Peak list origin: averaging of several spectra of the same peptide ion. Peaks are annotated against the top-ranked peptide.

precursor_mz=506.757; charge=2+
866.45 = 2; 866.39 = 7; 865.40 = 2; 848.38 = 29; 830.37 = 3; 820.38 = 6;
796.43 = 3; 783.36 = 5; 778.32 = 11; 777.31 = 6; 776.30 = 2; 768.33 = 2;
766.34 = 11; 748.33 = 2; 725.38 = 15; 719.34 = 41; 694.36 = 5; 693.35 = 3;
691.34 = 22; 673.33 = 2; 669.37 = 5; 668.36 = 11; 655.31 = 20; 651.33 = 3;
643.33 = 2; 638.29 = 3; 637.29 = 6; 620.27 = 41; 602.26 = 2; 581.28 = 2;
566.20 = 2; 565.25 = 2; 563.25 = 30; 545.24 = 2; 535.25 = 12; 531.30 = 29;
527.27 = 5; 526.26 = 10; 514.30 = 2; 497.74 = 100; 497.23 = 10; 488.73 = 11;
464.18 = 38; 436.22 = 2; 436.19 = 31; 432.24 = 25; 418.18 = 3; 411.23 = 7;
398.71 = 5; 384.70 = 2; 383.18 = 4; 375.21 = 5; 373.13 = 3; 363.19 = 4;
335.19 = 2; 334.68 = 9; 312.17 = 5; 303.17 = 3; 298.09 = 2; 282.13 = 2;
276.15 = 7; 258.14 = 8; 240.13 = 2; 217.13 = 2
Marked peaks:
ion	m/z
y2 +EK	276.15
y3 +V	375.21
y4 +G	432.24
y5 +V	531.30
y6 +H	668.36
y6^2	334.68
y7 +G	725.38
y7^2	363.19
y8 +A	796.43
y8^2	398.71
b7	638.29
b9 +VE	866.39
y2-18	258.14
y6-17	651.33
y9-17	866.45
b5-18	464.18
b6-18	563.25
b6-18^2	282.13
b7-18	620.27
b8-18	719.34
b9-18	848.38
precursor-18^2	497.74
y6 isotope	669.37
Interpretation: ESAGHVGVEK (confidence 0.99)
Mods: none
Elemental formula: C42H69N13O16

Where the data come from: The sample was taken from Zea mays. Tandem mass spectra were obtained by CID.